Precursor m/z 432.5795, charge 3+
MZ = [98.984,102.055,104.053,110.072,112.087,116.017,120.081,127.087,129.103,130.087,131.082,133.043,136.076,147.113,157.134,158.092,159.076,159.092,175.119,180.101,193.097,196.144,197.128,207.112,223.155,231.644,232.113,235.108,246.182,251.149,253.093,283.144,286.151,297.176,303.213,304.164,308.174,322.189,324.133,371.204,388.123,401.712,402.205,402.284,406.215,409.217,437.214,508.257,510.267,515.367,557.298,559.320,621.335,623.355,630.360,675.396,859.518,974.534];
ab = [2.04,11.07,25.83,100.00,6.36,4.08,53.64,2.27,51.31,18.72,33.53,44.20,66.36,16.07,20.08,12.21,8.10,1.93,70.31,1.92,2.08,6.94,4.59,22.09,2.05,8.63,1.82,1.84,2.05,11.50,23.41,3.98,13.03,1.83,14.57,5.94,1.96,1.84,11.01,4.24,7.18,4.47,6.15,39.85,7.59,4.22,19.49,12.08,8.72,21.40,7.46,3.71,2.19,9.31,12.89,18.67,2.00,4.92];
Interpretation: ALHDALC[Carbamidomethyl]IVKR, almost certain
Modifications: carbamidomethylation on C7
Elemental formula: C56H98N18O15S
Calculated monoisotopic mass: 1294.7180 Da
Precursor error: -1.0 ppm
Cleavages seen: 9 of 10
Residues whose order the peaks leave open: A1-L2
Fragment matches:
110.072 → imm(H)
112.087 → imm(R-NH3)
133.043 → imm(C(cam))
157.134 → a2
158.092 → y1-NH3
175.119 → y1
303.213 → y2
322.189 → b3
324.133 → internal HDA
371.204 → y9^3+
402.284 → y3
409.217 → a4
437.214 → b4
508.257 → b5
515.367 → y4
621.335 → b6
675.396 → y5
859.518 → y7

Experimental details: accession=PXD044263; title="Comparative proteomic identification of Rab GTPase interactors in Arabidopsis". The sample under study is from Arabidopsis thaliana. Recorded for this sample: strain: Col-0; material: roots; treatment: naphthyl acetic acid; dose: 5 µM; time: 3 days after treatment (17 days growth); medium: 0.3x Murashige and Skoog, 1% sucrose, liquid; extract: anti-GFP co-immunoprecipitation of crosslinked microsomes. Digestion enzyme: trypsin. The mass spectrometer was Q Exactive.